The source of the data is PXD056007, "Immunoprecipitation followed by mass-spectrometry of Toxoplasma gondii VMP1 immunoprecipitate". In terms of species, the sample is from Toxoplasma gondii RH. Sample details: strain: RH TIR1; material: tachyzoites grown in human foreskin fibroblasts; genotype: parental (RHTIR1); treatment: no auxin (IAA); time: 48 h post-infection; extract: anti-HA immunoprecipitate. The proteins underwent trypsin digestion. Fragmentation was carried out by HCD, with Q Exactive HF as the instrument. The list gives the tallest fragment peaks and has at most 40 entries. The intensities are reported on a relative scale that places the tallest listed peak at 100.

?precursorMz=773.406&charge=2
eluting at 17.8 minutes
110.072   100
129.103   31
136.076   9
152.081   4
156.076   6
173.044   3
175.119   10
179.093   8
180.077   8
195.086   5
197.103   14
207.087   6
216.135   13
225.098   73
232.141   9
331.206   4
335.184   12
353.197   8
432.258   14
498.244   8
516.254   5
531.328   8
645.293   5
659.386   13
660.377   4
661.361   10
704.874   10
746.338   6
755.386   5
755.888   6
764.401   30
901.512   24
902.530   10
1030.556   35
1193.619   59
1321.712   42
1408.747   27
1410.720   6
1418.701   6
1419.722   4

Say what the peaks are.
m/z 175.119: y1 +R
m/z 232.141: y2 +G
m/z 331.206: y3 +V
m/z 432.258: y4 +T
m/z 531.328: y5 +V
m/z 659.386: y6 +Q
m/z 901.512: y8 +EL
m/z 1030.556: y9 +E
m/z 1193.619: y10 +Y
m/z 1321.712: y11 +K
m/z 661.361: y11^2+
m/z 1408.747: y12 +S
m/z 704.874: y12^2+
m/z 225.098: b2 +HS
m/z 353.197: b3 +K
m/z 516.254: b4 +Y
m/z 207.087: b2-H2O
m/z 335.184: b3-H2O
m/z 498.244: b4-H2O
m/z 197.103: a2
m/z 764.401: precursor-H2O^2+
m/z 216.135: int(SK)
m/z 110.072: imm(H)
m/z 136.076: imm(Y)

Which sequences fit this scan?
HSKYEELQVTVGR
Posterior probability: 0.99

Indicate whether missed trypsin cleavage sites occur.
The peptide has 1, after K3.

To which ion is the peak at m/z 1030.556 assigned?
mz=1030.556; ion=y9; description=the last 9 residues (EELQVTVGR), charge 1+